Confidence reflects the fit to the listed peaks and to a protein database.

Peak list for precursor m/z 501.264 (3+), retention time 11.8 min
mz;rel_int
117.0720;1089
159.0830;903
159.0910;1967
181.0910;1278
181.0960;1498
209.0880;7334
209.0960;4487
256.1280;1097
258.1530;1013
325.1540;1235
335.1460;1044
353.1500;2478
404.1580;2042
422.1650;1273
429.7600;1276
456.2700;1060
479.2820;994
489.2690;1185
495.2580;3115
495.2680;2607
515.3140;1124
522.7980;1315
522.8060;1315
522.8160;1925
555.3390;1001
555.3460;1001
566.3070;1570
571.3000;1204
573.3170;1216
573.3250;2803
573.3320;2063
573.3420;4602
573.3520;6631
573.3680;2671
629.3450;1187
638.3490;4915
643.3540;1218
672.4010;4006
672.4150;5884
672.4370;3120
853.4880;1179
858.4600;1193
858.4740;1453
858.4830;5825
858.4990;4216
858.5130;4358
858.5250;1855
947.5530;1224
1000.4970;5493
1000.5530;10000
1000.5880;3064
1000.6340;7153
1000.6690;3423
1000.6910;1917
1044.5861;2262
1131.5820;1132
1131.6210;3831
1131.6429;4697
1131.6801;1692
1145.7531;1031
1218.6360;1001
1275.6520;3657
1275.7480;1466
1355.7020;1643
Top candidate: EPGSSSVWVGGRGKV
Estimated probability: 0.99
Competing matches: n/a
Elemental formula: C65H104N20O21
Theoretical neutral mass: 1500.7685 Da
Intensity explained: 31%
Backbone bonds with an ion: 8 of 14
Protein's organism: Homo sapiens
Order taken from the database: E1-P2, G10-V15
Ion assignments: immonium W (159.0910) | b2-H2O (209.0960) | a3 (256.1280) | b4-H2O (353.1500) | y9++ (479.2820) | parent-H2O+++ (495.2580) | y10++ (522.7980) | y11++ (566.3070) | y6 (573.3420) | y13-H2O++ (629.3450) | y13++ (638.3490) | y7 (672.4150) | y8 (858.4990) | y10 (1044.5861) | y11 (1131.6210) | y12 (1218.6360) | y13 (1275.6520) | y14-NH3 (1355.7020)

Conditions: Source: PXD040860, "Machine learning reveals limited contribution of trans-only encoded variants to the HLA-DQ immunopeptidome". The sample derives from Homo sapiens. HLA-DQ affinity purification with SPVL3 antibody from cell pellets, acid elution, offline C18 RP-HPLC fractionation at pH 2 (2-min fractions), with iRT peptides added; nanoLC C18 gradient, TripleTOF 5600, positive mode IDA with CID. The sample: run type: fraction series; strain: IHW09052; material: HLA-homozygous B lymphoblastoid cells; medium: RPMI with 15% fetal bovine serum and sodium pyruvate; extract: HLA-DQ-bound peptides (SPVL3 antibody affinity eluate); fraction: RP-HPLC fraction 19. No protease was added before measurement. Instrument of acquisition: TripleTOF 5600.